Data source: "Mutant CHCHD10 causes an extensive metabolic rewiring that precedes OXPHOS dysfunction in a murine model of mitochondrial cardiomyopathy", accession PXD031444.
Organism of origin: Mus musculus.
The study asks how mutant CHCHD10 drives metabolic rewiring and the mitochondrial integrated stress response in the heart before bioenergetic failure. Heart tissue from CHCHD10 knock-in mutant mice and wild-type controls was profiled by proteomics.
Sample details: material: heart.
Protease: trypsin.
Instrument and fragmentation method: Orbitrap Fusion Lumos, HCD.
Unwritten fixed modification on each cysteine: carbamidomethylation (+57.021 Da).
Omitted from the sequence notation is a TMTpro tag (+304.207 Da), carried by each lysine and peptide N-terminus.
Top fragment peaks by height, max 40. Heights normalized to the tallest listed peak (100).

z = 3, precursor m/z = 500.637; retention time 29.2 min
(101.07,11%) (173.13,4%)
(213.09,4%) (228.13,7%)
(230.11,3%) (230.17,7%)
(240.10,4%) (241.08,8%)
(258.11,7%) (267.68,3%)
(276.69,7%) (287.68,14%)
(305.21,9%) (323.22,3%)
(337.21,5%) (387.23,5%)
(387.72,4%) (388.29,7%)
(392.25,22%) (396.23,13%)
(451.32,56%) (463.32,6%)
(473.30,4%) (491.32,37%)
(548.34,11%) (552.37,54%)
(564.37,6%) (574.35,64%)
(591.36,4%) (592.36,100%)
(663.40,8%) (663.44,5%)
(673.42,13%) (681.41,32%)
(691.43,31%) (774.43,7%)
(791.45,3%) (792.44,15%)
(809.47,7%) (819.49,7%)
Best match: SVTVQETK (prob. 99%)
Calculated monoisotopic mass: 1498.8852 Da
Bond coverage: 7 of 7
Observed mass: 1498.889 Da
Fragment ions: 101.07 = imm. Q; 228.13 = int VQ; 230.11 = int QE-CO; 240.10 = int QE-H2O; 258.11 = int QE; 267.68 = y2-H2O++; 276.69 = y2++; 305.21 = cleaved tag; 392.25 = b1; 396.23 = y4-H2O++; 451.32 = y1; 463.32 = a2; 473.30 = b2-H2O; 491.32 = b2; 552.37 = y2; 564.37 = a3; 574.35 = b3-H2O; 592.36 = b3; 663.40 = y3-H2O; 673.42 = b4-H2O; 681.41 = y3; 691.43 = b4; 792.44 = y4-NH3; 809.47 = y4; 819.49 = b5